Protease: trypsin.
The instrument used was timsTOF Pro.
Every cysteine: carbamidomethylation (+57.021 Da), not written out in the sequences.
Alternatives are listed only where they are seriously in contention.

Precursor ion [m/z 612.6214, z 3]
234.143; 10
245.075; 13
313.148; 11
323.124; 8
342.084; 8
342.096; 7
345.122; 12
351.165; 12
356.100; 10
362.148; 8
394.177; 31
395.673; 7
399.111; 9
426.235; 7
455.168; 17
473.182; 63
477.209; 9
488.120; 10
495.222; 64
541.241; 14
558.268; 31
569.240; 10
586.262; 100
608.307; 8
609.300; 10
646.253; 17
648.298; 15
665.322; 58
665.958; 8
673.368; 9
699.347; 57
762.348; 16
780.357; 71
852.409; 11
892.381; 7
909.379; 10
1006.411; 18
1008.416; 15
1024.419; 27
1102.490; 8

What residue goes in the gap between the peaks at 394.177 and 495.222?
Measured gap 101.045 versus residue mass 101.048: a match to threonine (T).

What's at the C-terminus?
Lysine (K)

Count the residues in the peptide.
It contains 16 residues.

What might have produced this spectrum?
CPSQLLLDEDGLTCSK [99%]

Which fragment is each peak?
234.143 [y2+ +SK]; 394.177 [y3+ +C]; 495.222 [y4+ +T]; 608.307 [y5+ +L]; 665.322 [y6+ +G]; 780.357 [y7+ +D]; 1024.419 [y9+ +DE]; 345.122 [b3+ +CPS]; 473.182 [b4+ +Q]; 586.262 [b5+ +L]; 699.347 [b6+ +L]; 477.209 [y4-H2O+]; 648.298 [y6-NH3+]; 762.348 [y7-H2O+]; 892.381 [y8-NH3+]; 1006.411 [y9-H2O+]; 455.168 [b4-H2O+]; 569.240 [b5-NH3+]; 558.268 [a5+]; 245.075 [int DE]; 313.148 [int PSQ]; 426.235 [int PSQL]

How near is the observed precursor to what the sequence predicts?
Theoretical m/z 612.6220; mass error -0.9 ppm.

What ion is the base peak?
Ion b5+ is the peak at m/z 586.262: the first 5 residues (CPSQL), charge 1+.